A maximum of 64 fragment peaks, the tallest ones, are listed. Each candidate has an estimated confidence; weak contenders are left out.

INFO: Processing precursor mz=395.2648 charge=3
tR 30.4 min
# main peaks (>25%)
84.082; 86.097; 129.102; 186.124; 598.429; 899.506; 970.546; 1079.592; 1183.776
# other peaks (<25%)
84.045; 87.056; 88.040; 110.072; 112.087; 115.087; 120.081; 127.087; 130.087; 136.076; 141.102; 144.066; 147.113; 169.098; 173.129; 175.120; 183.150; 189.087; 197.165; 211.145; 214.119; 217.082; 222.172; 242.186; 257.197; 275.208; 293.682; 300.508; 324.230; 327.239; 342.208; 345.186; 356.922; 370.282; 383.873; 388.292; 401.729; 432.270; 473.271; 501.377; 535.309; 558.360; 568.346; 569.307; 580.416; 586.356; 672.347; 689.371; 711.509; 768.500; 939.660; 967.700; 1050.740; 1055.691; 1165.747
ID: DTKKLPIIKK (0.99)
Calculated mass: 1182.7700 Da | Error: +2.2 ppm | Bonds covered: 8 of 9 | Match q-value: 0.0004 | Organism: Homo sapiens | Order not shown by the fragments: none
Annotated peaks: 129.102 is y1-H2O, 598.429 is y5, 1183.776 is parent, 84.082 is imm. K-NH3, 86.097 is imm. L/I, 388.292 is y3, 356.922 is y9^3+, 586.356 is b5, 558.360 is a5, 1050.740 is y9-H2O, 147.113 is y1, 275.208 is y2, 189.087 is a2, 88.040 is a1, 501.377 is y4, 967.700 is y8, 130.087 is y1-NH3, 257.197 is y2-H2O, 324.230 is internal LPI, 370.282 is y3-H2O, 568.346 is b5-H2O, 342.208 is b6^2+, 473.271 is b4, 293.682 is b5^2+, 217.082 is b2, 711.509 is y6

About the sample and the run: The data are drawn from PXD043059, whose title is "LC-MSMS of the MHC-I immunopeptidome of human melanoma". The biological source of the sample is Homo sapiens. Sample conditions: extract: MHC class I immunoprecipitated peptides. Protease treatment was omitted before the peptides were measured. Measured on orbitrap.